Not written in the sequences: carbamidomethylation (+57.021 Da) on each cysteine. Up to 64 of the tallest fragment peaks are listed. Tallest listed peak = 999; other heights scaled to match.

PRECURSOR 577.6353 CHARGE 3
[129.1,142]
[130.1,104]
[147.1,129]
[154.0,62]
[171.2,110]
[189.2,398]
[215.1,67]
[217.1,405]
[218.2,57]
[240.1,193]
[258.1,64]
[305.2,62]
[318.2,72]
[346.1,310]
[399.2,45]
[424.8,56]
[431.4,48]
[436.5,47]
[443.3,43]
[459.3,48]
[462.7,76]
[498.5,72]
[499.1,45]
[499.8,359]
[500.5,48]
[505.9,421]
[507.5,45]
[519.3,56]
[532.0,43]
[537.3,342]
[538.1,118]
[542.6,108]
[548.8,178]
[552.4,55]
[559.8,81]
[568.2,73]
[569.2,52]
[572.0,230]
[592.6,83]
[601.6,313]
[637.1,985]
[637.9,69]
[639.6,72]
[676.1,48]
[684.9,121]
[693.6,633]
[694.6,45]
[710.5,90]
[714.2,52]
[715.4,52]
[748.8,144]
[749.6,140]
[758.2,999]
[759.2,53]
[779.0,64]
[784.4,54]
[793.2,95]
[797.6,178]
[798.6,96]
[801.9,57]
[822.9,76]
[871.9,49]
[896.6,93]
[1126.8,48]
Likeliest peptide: SEEIAKSDRPELASAK [0.99]
Modifications: none | Molecular formula: C72H123N21O28 | Mass error: -0.3 ppm | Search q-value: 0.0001 | Precursor neutral mass: 1729.884 Da | Residues whose order the peaks leave open: S1-E2, S7-D8, P10-A13, S14-A15
Identified fragments:
| m/z | ion |
|---|---|
| 147.1 | y(1) |
| 305.2 | y(3) |
| 715.4 | y(7) |
| 436.5 | y(8)^2 |
| 537.3 | y(10)^2 |
| 601.6 | y(11)^2 |
| 637.1 | y(12)^2 |
| 693.6 | y(13)^2 |
| 758.2 | y(14)^2 |
| 505.9 | y(14)^3 |
| 217.1 | b(2) |
| 346.1 | b(3) |
| 459.3 | b(4) |
| 793.2 | b(15)^2 |
| 129.1 | y(1)-18 |
| 592.6 | y(11)-18^2 |
| 189.2 | a(2) |
| 318.2 | a(3) |
| 684.9 | y(13)-17^2 or y(13)-18^2 |
| 572.0 | precursor-18^3 |

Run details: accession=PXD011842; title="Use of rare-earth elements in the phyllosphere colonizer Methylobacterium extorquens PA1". The sample was taken from Methylorubrum extorquens PA1. Protease for the digest: trypsin. Fragmentation was carried out by HCD, with Orbitrap Fusion as the instrument. Fragment m/z values are accurate only to about 0.5.